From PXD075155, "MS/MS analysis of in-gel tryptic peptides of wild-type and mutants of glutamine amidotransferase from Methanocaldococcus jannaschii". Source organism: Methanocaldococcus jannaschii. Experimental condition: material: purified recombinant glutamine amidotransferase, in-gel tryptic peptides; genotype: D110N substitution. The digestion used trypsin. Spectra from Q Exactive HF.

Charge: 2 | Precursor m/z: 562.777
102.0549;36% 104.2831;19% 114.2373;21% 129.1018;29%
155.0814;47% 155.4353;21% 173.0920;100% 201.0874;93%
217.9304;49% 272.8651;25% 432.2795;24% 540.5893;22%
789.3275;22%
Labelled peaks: {"432.2795": "y4", "201.0874": "b2", "129.1018": "y1-H2O", "173.0920": "a2", "102.0549": "Imm-E"}
First choice: AEAEEYALTK (prob. 60%)
Precursor neutral mass: 1123.539 Da